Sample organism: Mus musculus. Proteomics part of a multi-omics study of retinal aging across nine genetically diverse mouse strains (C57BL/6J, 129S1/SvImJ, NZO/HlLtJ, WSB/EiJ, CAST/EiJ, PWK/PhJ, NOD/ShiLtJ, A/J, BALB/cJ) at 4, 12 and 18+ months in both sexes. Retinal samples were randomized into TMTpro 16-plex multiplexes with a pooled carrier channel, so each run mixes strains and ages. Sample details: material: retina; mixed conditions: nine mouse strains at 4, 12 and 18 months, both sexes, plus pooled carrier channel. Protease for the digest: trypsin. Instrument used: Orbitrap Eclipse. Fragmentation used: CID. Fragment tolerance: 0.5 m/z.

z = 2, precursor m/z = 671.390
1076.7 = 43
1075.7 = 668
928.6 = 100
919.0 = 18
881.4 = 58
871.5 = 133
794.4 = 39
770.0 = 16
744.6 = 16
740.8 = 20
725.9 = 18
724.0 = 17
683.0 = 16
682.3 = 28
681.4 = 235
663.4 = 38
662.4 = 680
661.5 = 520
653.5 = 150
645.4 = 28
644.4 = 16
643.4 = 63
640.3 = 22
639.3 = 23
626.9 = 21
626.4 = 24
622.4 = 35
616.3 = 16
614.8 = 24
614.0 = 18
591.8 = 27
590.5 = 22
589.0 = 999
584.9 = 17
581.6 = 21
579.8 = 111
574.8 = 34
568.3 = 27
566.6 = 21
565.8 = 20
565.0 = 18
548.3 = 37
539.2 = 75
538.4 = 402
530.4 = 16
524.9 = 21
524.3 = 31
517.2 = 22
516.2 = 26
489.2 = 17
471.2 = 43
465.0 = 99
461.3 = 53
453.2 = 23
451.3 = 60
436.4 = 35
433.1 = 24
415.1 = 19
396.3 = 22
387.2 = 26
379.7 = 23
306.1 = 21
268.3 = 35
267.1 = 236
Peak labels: 267.1 y2, 471.2 y4, 681.4 y6, 794.4 y7, 881.4 y8, 461.3 b2, 548.3 b3, 661.5 b4, 871.5 b6, 928.6 b7, 1075.7 b8, 453.2 y4-H2O, 643.4 b4-H2O, 662.4 parent-H2O++, 644.4 b4-H2O M+1, 682.3 y6 M+1, 1076.7 b8 M+1
Best candidate: [TMTpro]-GVSLPLGFTF (99%)
PTMs: a TMTpro tag on the N-terminus; Chemical formula: C59[13C]7H101N11[15N]2O16; Calculated mass: 1340.7665 Da; Matched intensity: 51%; Bond coverage: 6 of 9; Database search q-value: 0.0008; Organism: Mus musculus; Neutral mass: 1340.765 Da; Cleavage: one end was not made by the enzyme